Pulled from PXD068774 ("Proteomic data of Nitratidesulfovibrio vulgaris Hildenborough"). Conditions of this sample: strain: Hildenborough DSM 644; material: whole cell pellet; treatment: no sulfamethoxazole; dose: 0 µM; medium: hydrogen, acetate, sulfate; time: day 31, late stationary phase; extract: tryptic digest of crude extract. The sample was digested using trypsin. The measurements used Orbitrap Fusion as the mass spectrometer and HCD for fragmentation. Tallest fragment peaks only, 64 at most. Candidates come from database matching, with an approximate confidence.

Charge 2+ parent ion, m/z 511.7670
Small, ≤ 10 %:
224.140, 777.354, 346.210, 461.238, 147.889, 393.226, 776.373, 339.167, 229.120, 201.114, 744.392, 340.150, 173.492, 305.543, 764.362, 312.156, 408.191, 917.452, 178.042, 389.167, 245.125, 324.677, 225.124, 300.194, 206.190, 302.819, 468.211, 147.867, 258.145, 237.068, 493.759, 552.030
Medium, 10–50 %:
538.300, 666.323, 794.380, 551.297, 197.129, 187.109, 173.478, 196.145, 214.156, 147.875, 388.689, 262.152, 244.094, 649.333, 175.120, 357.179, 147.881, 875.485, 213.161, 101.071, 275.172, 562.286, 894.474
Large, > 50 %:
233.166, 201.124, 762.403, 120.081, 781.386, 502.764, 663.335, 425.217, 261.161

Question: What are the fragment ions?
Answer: 101.071 [a1] | 175.120 [y1] | 214.156 [a2] | 224.140 [b2-H2O] | 225.124 [b2-NH3] | 245.125 [y2-NH3] | 262.152 [y2] | 324.677 [y5-H2O 2+] | 339.167 [b3-H2O] | 340.150 [b3-NH3] | 357.179 [b3] | 408.191 [y3-NH3] | 425.217 [y3] | 468.211 [b4-NH3] | 502.764 [precursor-H2O 2+] | 538.300 [y4] | 649.333 [y5-NH3] | 764.362 [y6-NH3] | 781.386 [y6] | 894.474 [y7]

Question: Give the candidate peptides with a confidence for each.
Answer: {"QLDQIYSR": 0.99}
Likely co-fragmented peptide: FLVTTDAQK [z=2] - 261.161 [b2] | 275.172 [y2] | 346.210 [y3] | 461.238 [y4] | 562.286 [y5] | 663.335 [y6] | 762.403 [y7] | 875.485 [y8]